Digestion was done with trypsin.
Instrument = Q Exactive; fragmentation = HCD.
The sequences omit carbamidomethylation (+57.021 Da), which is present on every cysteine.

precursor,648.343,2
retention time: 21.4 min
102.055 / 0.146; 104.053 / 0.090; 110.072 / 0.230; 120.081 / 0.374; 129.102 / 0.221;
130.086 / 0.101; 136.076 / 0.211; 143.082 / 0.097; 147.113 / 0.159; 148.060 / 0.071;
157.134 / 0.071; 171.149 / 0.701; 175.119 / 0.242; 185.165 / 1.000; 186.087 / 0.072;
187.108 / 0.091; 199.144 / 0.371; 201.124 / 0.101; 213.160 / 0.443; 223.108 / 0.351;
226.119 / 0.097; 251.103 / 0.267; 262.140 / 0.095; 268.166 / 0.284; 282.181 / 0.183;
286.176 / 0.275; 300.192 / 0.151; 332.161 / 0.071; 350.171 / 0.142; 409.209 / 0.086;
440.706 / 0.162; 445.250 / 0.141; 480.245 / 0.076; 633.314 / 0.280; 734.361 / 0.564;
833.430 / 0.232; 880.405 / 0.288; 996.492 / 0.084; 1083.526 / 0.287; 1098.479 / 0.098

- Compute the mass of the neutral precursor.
  1294.671 Da, from (m/z − 1.00728) × 2.

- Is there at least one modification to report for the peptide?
  No reportable modification.

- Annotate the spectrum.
  175.12 is y1 +R; 445.25 is y4 +GNV; 633.31 is y6 +GM; 734.36 is y7 +T; 833.43 is y8 +V; 996.49 is y9 +Y; 1083.53 is y10 +S; 213.16 is b2 +LV; 300.19 is b3 +S; 282.18 is b3-H2O; 185.17 is a2; 187.11 is int(VS); 201.12 is int(VT); 223.11 is int(SY-CO); 251.10 is int(SY); 332.16 is int(VSY-H2O); 350.17 is int(VSY); 104.05 is imm. M; 136.08 is imm. Y

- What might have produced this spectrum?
  LVSYVTGMGNVR 99%

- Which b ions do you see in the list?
  b2 and b3.

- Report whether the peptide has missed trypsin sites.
  No site was missed.

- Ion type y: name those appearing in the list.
  y1, y4, y6, y7, y8, y9 and y10.

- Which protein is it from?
  Asparagine--tRNA ligase (asnS, A0AAW4AYU3), residues 441 to 452.